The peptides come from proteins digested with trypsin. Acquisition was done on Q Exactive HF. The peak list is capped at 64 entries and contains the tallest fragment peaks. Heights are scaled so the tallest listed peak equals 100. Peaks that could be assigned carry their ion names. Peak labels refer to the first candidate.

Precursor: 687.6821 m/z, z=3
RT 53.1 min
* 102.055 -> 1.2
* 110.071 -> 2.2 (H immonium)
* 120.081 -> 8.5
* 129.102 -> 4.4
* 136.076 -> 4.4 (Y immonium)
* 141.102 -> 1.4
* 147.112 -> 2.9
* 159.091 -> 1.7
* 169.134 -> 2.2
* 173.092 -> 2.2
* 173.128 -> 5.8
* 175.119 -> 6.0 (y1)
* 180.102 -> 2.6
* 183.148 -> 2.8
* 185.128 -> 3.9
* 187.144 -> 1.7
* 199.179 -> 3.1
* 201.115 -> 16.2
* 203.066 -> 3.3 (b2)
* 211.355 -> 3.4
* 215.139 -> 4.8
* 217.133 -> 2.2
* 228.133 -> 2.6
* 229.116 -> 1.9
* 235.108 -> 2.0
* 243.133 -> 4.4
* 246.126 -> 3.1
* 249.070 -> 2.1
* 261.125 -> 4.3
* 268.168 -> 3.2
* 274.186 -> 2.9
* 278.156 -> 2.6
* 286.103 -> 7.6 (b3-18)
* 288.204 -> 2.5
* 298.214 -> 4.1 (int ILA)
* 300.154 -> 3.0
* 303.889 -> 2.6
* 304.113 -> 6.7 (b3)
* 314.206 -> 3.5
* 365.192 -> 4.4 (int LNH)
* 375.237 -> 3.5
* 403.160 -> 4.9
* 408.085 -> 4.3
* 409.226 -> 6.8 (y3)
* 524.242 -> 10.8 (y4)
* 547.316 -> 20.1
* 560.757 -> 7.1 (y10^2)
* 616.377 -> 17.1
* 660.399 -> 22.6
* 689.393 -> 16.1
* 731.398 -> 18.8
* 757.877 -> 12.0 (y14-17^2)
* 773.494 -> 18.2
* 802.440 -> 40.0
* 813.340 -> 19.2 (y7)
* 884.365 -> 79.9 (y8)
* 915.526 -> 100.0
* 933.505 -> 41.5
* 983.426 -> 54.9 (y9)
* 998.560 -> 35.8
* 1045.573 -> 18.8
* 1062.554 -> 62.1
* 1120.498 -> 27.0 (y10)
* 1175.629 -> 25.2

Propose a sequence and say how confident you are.
SDTILAILNHVASSDDYAR - 99%
Likely interfering peptide: TVLM(+15.99)LADQLLSR, charge 2, m/z 688.39; its peaks: b3 314.206, y3 375.237, y5 616.377, y6 731.398, y7 802.440, y8 915.526, y9 1062.554